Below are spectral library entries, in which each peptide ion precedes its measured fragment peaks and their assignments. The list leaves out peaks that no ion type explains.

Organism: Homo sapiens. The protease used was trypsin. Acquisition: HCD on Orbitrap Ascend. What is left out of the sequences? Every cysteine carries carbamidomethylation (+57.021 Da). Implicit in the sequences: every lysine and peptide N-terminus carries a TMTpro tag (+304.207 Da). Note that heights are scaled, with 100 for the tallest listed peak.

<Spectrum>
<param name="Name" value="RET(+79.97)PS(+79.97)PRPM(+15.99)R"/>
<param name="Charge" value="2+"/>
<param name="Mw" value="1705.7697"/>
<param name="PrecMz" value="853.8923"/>
<peak_list>
<Peak mass_to_charge="175.12" abundance="2" ion="y1"/>
<Peak mass_to_charge="355.21" abundance="3" ion="y3-64"/>
<Peak mass_to_charge="419.21" abundance="3" ion="y3"/>
<Peak mass_to_charge="461.32" abundance="7" ion="b1"/>
<Peak mass_to_charge="562.36" abundance="2" ion="a2"/>
<Peak mass_to_charge="590.35" abundance="9" ion="b2"/>
<Peak mass_to_charge="608.36" abundance="5" ion="y5-64"/>
<Peak mass_to_charge="672.36" abundance="6" ion="y5"/>
<Peak mass_to_charge="673.39" abundance="47" ion="b3-98"/>
<Peak mass_to_charge="804.90" abundance="100" ion="precursor-98^2"/>
<Peak mass_to_charge="821.89" abundance="19" ion="precursor-64^2"/>
<Peak mass_to_charge="838.43" abundance="15" ion="y7-98"/>
<Peak mass_to_charge="844.88" abundance="2" ion="precursor-18^2"/>
<Peak mass_to_charge="872.41" abundance="6" ion="y7-64"/>
<Peak mass_to_charge="936.41" abundance="8" ion="y7"/>
<Peak mass_to_charge="937.45" abundance="6" ion="b5-98"/>
</peak_list>
</Spectrum>
P(correct): 99%